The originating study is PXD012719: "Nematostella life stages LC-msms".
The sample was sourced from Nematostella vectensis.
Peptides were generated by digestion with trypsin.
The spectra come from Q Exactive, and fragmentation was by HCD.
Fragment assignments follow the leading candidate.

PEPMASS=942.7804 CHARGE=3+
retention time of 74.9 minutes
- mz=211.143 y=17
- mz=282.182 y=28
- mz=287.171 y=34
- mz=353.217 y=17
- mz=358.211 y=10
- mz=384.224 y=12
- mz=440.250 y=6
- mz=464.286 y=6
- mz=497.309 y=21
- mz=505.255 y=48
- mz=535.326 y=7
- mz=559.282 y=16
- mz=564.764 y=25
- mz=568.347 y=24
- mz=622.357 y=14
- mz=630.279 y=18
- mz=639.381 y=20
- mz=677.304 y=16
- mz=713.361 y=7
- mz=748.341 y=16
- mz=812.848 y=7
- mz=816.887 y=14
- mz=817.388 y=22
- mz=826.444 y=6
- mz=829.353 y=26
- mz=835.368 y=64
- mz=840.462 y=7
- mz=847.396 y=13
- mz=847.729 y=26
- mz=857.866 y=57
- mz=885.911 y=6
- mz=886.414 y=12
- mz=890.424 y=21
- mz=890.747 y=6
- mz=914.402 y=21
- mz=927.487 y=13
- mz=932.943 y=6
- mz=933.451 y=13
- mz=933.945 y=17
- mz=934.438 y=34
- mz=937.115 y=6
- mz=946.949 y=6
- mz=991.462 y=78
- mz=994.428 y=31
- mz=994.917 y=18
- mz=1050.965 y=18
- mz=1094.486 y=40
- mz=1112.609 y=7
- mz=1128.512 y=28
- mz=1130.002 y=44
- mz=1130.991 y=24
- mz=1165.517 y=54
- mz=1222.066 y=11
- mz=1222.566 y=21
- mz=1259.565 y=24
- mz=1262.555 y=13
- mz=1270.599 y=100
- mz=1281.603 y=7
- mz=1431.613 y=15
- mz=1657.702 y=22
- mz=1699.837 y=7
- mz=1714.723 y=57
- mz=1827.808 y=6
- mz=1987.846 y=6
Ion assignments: int. PI 211.143; int. PIA 282.182; b3+ 287.171; int. PIAA 353.217; b4+ 384.224; int. PIAAS 440.250; b5+ 497.309; y4+ 505.255; y11++ 564.764; b6+ 568.347; b7-NH3+ 622.357; y12++ 630.279; b7+ 639.381; y6+ 677.304; y7+ 748.341; y16++ 829.353; y8+ 835.368; y25+++ 847.396; y25+++ 13C 847.729; y17++ 857.866; y18++ 914.402; y9+ 934.438; precursor-NH3+++ 937.115; b19++ 946.949; y10+ 991.462; y19++ 994.428; y20++ 1050.965; y21++ 1094.486; b11+ 1112.609; y11+ 1128.512; y22++ 1130.002; y23++ 1165.517; y24++ 1222.066; y24++ 13C 1222.566; y12+ 1259.565; y25++ 1270.599; y14+ 1431.613; y16+ 1657.702; y17+ 1714.723; y18+ 1827.808; y19+ 1987.846
Top hit: TGKPIAASLC[+57.0215]IGPEGDMHGVSAGDC[+57.0215]AVR (near certain)
Modified residues: carbamidomethylation on C10 and carbamidomethylation on C25; Monoisotopic mass: 2825.3259 Da; Precursor mass error: -2.3 ppm; Share of listed intensity explained: 81%; Backbone bonds with an ion: 19 of 27; Protein's organism: Nematostella vectensis; Measured neutral mass: 2825.319 Da; Order taken from the database: T1-K3, P13-E14, G15-D16, G23-D24, C25-R28